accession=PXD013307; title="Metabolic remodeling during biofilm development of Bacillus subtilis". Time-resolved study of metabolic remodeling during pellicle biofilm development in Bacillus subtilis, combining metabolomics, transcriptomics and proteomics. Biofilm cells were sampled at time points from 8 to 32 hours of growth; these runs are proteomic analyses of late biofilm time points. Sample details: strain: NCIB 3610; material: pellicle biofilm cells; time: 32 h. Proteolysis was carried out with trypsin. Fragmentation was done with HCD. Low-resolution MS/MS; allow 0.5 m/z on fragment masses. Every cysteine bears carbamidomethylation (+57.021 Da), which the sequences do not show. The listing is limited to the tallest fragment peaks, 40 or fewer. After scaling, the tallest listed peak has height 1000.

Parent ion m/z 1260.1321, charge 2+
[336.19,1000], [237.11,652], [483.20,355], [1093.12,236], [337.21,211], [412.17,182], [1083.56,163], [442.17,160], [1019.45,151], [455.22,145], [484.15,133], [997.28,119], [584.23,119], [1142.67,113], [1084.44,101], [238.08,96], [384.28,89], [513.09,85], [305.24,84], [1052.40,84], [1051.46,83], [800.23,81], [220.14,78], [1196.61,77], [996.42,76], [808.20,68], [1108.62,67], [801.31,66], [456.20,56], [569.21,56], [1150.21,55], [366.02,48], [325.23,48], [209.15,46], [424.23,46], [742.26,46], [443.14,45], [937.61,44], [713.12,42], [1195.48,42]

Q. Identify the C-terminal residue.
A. Lysine, K.

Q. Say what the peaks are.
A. 305.24 -> y(3) +TGK; 442.17 -> y(4) +H; 513.09 -> y(5) +A; 584.23 -> y(6) +A; 800.23 -> y(8) +SE; 996.42 -> y(10) +PV; 1083.56 -> y(11) +S; 1019.45 -> y(20)^2; 237.11 -> b(2) +VH; 336.19 -> b(3) +V; 483.20 -> b(4) +F; 1051.46 -> b(9); 1108.62 -> b(10) +G; 1195.48 -> b(11) +S; 424.23 -> y(4)-H2O; 220.14 -> b(2)-NH3; 209.15 -> a(2); 455.22 -> a(4); 443.14 -> y(4)+i; 484.15 -> b(4)+i; 1084.44 -> y(11)+i

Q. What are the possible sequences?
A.
1) VHVFPVQEDGSLQSPVSEAAHTGK - 0.99

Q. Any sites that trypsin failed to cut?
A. No site was missed.

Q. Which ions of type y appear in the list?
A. y3, y4, y5, y6, y8, y10, y11 and y20.

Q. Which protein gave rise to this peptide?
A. 6-phosphogluconolactonase (pgl, O34499), residues 114 to 137.